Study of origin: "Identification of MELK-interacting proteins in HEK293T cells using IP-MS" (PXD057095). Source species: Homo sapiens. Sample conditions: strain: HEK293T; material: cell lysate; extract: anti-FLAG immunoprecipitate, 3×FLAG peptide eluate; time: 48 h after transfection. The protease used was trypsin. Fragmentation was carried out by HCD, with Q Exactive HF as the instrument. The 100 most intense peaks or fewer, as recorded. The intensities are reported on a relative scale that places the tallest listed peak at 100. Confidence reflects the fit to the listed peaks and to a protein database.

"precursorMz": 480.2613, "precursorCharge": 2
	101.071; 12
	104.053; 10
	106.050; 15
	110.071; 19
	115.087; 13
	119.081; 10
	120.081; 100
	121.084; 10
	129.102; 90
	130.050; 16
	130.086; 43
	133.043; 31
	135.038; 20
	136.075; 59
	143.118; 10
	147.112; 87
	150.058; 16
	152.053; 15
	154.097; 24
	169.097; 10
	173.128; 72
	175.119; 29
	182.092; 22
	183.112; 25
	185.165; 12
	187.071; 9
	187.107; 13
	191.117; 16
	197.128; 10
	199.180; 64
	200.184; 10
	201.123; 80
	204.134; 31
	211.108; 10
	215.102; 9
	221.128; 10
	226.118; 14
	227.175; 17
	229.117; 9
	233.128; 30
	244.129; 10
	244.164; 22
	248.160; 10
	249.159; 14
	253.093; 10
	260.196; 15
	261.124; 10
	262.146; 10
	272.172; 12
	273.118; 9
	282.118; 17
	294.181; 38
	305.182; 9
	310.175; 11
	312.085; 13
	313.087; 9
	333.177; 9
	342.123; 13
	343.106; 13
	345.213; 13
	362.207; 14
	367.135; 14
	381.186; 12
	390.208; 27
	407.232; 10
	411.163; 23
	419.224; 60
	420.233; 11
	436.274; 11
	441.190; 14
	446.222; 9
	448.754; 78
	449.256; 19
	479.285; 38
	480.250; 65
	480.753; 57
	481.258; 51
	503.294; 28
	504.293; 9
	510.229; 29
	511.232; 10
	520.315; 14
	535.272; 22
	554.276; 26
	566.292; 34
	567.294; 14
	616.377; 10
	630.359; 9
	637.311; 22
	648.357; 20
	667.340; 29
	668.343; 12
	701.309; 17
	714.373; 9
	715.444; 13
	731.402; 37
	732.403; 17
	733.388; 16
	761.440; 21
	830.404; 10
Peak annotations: y1 at 175.119 | y2 at 262.146 | y3 at 390.208 | y4 at 503.294 | y5 at 616.377 | y6 at 731.402 | b2 at 229.117 | y6-NH3 at 714.373 | y7-NH3 2+ at 407.232 | b2-H2O at 211.108 | a2 at 201.123 | Imm-Q at 101.071 | y4 M+1 at 504.293 | y6 M+1 at 732.403
Candidate peptides:
1. EVDLLQSR | 0.90
Modifications: none; Chemical formula: C40H70N12O15; Calculated mass: 958.5084 Da; Share of listed intensity explained: 13%; Bonds covered: 6 of 7; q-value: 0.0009; Order taken from the database: E1-V2